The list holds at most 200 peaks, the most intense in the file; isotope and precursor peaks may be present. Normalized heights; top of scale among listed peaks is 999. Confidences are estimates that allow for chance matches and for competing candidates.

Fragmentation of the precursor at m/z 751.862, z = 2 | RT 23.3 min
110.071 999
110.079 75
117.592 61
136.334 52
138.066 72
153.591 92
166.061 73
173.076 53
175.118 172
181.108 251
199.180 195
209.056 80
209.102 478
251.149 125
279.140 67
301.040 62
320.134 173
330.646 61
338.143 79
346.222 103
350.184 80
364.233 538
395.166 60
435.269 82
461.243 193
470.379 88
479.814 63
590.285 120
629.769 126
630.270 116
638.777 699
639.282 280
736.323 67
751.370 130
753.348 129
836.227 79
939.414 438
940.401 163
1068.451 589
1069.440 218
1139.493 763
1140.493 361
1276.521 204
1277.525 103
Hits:
1) IIHAEGEYEASQR	confident
Modified residues: none
Formula: C64H99N19O23
Explained intensity: 78%
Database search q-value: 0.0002
Protein's organism: Nitrospira moscoviensis
Neutral mass: 1501.709 Da
Stretches of unproven order: G6-Y8, A10-Q12
Ion assignments: 110.071 -> imm H | 175.118 -> y1 | 181.108 -> int. HA-28 | 199.180 -> a2 | 209.102 -> int. HA | 251.149 -> int. IH | 320.134 -> int. HAE-18 | 338.143 -> int. HAE | 346.222 -> b3-18 | 364.233 -> b3 | 395.166 -> int. HAEG | 435.269 -> b4 | 461.243 -> y4 | 590.285 -> y5 | 629.769 -> y11-18^2 | 630.270 -> y11-18^2 isotope | 638.777 -> y11^2 | 639.282 -> y11^2 isotope | 736.323 -> y6-17 | 939.414 -> y8 | 1068.451 -> y9 | 1139.493 -> y10 | 1140.493 -> y10 isotope

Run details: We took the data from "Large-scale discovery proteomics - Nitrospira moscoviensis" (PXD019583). Taxonomy: Nitrospira moscoviensis. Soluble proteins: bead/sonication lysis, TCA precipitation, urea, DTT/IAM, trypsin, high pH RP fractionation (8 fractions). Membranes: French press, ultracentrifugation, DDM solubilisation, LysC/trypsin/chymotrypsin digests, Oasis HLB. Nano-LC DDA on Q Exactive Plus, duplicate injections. Sample conditions: run type: fraction series; strain: M-1; genome: NZ_CP011801.1; material: cells; medium: NOB mineral salts medium with nitrite; setting: membrane bioreactor, steady state; extract: soluble protein fraction, high pH reversed-phase fractionated; fraction: high pH fraction 2. Digestion: trypsin.